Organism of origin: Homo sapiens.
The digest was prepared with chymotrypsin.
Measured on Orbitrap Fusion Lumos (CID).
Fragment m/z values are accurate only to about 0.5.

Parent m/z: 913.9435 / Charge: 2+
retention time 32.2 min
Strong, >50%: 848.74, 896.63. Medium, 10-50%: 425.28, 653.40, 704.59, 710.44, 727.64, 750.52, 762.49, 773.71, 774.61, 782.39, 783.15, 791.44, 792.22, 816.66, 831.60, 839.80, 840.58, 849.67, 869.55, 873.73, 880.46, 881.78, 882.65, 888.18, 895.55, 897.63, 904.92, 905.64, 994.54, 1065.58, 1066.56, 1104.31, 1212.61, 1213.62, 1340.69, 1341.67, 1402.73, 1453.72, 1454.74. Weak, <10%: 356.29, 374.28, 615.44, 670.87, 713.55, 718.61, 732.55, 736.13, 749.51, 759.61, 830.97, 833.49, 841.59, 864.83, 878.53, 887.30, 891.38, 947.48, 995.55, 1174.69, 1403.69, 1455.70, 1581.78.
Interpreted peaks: 374.28 y3, 615.44 y5, 762.49 y6, 833.49 y7, 947.48 y8, 1174.69 y11, 1402.73 y13, 425.28 b4, 653.40 b6, 710.44 b7, 880.46 b9, 994.54 b10, 1065.58 b11, 1212.61 b12, 1340.69 b13, 670.87 b13++, 1453.72 b14, 727.64 b14++, 1581.78 b15, 791.44 b15++, 848.74 b16++, 356.29 y3-H2O, 749.51 b8-H2O, 904.92 parent-H2O++, 995.55 b10 M+1, 1213.62 b12 M+1, 1341.67 b13 M+1, 1403.69 y13 M+1, 1454.74 b14 M+1
Candidates: {"SSLHPMGGLNAM[+15.9949]QLQNL": "99%"}
Mods: oxidation on M12
Error: -4.9 ppm
Intensity explained: 47%
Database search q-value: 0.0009